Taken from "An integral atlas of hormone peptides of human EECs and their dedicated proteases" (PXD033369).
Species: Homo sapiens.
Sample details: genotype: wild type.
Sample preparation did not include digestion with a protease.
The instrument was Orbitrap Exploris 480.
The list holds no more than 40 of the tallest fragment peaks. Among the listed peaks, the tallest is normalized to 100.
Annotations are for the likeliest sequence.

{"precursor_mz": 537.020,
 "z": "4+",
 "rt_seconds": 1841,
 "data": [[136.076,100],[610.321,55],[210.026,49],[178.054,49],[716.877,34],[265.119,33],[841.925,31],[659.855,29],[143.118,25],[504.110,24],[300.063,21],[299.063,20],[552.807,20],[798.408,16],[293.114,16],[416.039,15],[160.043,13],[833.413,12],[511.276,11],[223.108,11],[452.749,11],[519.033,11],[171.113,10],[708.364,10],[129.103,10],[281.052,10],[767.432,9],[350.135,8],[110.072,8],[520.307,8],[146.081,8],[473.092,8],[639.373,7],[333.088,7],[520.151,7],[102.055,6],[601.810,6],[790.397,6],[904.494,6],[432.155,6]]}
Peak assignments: y4 at 511.276, y5 at 639.373, y6 at 767.432, y7 at 904.494, y7(2+) at 452.749, y9(2+) at 552.807, y10(2+) at 610.321, y11(2+) at 659.855, y12(2+) at 716.877, y13(2+) at 798.408, y14(2+) at 841.925, b2 at 293.114, b3 at 350.135, y10-NH3(2+) at 601.810, y12-NH3(2+) at 708.364, y14-NH3(2+) at 833.413, a2 at 265.119, GL-CO internal at 143.118, GL internal at 171.113, imm. E at 102.055, imm. H at 110.072, imm. Y at 136.076
Top hit: YEGLSYNVDSLHQKHQRA (confidence 99%)
Mods: none | Share of listed intensity explained: 62% | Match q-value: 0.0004 | Protein's organism: Homo sapiens | Measured neutral mass: 2144.051 Da